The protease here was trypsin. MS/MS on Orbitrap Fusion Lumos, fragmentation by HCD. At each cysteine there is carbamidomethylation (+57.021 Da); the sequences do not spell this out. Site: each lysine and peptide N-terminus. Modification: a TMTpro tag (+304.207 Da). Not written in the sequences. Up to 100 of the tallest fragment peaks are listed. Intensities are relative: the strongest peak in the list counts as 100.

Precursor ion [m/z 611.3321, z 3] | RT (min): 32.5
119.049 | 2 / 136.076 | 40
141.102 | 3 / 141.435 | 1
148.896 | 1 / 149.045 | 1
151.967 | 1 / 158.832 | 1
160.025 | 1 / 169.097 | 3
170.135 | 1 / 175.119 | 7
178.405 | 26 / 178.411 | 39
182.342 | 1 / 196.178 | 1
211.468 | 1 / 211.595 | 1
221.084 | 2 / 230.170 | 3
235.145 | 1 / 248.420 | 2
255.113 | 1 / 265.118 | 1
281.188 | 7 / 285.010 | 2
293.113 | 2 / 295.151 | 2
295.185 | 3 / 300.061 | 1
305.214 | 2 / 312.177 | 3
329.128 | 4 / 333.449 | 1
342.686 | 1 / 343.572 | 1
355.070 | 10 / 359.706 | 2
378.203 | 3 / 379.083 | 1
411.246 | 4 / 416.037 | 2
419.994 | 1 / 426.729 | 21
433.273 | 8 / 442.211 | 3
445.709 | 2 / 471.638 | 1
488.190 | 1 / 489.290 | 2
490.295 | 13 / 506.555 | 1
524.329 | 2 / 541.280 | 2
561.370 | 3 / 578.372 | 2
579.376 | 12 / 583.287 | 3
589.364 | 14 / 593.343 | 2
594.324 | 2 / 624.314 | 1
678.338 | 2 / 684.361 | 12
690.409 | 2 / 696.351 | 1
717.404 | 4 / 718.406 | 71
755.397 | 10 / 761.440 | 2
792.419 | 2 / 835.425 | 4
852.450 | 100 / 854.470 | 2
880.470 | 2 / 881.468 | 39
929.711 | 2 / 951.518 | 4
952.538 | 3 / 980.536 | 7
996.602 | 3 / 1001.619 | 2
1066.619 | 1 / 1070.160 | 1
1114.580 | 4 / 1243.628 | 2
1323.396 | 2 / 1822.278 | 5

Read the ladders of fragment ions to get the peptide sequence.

Precursor m/z 611.3321 at 3+ works out to 1830.974 Da neutral mass.

The y ions, taken from the C-terminus, build up from water plus a proton (19.018):
y1 175.119: +156.101 = R
y2 312.177: +137.058 = H
y3 411.246: +99.069 = V
y4 524.329: +113.083 = L/I
y5 684.361: +160.032 = C(+57.02)
y6 755.397: +71.036 = A
y7 852.450: +97.053 = P
y8 951.518: +99.068 = V
y9 1114.580: +163.062 = Y
y10 1243.628: +129.048 = E
Going from the last y ion to the whole peptide (MH+): 588.35 = a gap consistent with F + H, or Q + R, after taking off the terminal +304.21

The b ions, taken from the N-terminus, build up from a proton (1.007):
b1 433.273: +432.266 = Q with the terminal +304.21
b2 490.295: +57.022 = G
b3 589.364: +99.069 = V
b4 718.406: +129.042 = E
b5 881.468: +163.062 = Y
b6 980.536: +99.068 = V

The matched sequence, QGVEYVPACLVHR, has a theoretical mass of 1830.974 Da. Note that the steps do not separate L from I.

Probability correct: 0.99
Peak labels: 136.076 -> imm Y | 141.102 -> int PA-CO | 169.097 -> int PA | 175.119 -> y1 | 265.118 -> int EY-CO | 293.113 -> int EY | 295.151 -> y2-NH3 | 305.214 -> cleaved tag | 312.177 -> y2 | 329.128 -> int PAC | 342.686 -> y5²⁺ | 378.203 -> y6²⁺ | 411.246 -> y3 | 426.729 -> y7²⁺ | 433.273 -> b1 | 442.211 -> int PACL | 490.295 -> b2 | 524.329 -> y4 | 541.280 -> int PACLV | 561.370 -> a3 | 589.364 -> b3 | 678.338 -> int PACLVH | 684.361 -> y5 | 690.409 -> a4 | 718.406 -> b4 | 755.397 -> y6 | 835.425 -> y7-NH3 | 852.450 -> y7 | 881.468 -> b5 | 951.518 -> y8 | 952.538 -> a6 | 980.536 -> b6 | 1114.580 -> y9 | 1243.628 -> y10